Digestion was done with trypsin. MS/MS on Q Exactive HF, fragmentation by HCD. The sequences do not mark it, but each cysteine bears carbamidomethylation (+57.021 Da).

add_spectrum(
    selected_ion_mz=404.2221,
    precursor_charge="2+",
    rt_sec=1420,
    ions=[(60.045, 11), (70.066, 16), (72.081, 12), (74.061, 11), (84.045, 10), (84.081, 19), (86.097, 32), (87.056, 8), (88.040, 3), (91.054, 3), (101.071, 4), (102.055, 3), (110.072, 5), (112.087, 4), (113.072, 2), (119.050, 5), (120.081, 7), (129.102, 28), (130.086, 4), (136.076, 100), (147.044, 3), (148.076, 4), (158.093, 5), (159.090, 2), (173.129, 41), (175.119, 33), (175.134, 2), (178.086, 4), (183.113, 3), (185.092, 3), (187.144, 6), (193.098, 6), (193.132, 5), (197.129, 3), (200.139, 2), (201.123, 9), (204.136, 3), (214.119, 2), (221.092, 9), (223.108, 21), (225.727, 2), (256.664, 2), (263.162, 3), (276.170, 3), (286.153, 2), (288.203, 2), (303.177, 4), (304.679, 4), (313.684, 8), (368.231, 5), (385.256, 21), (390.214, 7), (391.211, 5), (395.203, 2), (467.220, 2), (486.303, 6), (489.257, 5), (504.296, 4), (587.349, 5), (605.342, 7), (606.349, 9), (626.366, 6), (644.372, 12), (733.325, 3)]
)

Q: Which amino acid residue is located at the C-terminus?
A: Arginine, symbol R.

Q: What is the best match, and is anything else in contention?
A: YGTTPLR
Est. probability: 99%
Alternatives: none

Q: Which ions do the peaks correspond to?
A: 70.066 [imm P], 74.061 [imm T], 86.097 [imm L/I], 112.087 [imm R-NH3], 136.076 [imm Y], 158.093 [y1-NH3], 175.119 [y1], 193.098 [a2], 221.092 [b2], 288.203 [y2], 313.684 [y6-H2O(2+)], 368.231 [y3-NH3], 385.256 [y3], 486.303 [y4], 587.349 [y5], 626.366 [y6-H2O], 644.372 [y6]

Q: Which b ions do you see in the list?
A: b2.

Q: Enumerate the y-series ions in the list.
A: y1, y2, y3, y4, y5 and y6.

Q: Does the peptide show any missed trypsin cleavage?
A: Missed sites: 0.